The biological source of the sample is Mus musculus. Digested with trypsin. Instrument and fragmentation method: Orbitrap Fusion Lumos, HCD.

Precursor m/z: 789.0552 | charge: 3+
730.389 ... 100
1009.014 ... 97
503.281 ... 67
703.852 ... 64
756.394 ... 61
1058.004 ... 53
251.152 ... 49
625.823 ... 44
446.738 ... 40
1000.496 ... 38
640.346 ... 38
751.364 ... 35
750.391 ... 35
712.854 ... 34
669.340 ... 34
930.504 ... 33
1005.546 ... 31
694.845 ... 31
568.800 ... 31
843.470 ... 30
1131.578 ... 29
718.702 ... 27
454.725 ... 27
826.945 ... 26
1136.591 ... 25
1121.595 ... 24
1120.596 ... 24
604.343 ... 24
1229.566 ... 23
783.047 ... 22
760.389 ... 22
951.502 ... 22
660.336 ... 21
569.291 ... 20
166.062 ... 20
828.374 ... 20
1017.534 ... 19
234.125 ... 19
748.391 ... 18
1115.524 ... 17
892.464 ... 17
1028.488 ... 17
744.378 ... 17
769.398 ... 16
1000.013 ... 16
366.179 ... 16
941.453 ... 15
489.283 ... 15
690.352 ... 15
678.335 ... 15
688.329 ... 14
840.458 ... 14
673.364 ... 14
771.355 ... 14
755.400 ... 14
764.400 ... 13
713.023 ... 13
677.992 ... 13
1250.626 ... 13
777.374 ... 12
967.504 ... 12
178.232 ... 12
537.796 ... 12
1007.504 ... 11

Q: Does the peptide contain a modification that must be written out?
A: Yes, this peptide carries phosphorylation on S15.

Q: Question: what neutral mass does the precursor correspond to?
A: It is 2364.144 Da, since (m/z − 1.00728) × 3 gives that value.

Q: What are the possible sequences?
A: IHDLREQLMNSSLGS[+79.9663]GTASLR [85%] / IHDLREQLMNSSLGSGTAS[+79.9663]LR [10%] / IHDLREQLMNSSLGSGT[+79.9663]ASLR [5%]
These differ only in where the modification sits.

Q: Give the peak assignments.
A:
251.152 → b2
366.179 → b3
446.738 → b7++
503.281 → b8++
568.800 → b9++
604.343 → y6
625.823 → b10++
660.336 → b11-H2O++
669.340 → b11++
673.364 → y7-H3PO4
703.852 → b12-H2O++
712.854 → b12++
730.389 → y8-H3PO4
751.364 → y20+++
756.394 → precursor-H3PO4+++
760.389 → b13-H2O++
764.400 → b6
769.398 → b13++
771.355 → y7
783.047 → precursor-H2O+++
828.374 → y8
843.470 → y9-H3PO4
892.464 → b7
930.504 → y10-H3PO4
941.453 → y9
951.502 → y18-H3PO4++
1000.496 → y18++
1005.546 → b8
1009.014 → y19-H3PO4++
1017.534 → y11-H3PO4
1028.488 → y10
1058.004 → y19++
1115.524 → y11
1131.578 → y12-H3PO4
1136.591 → b9
1229.566 → y12
1250.626 → b10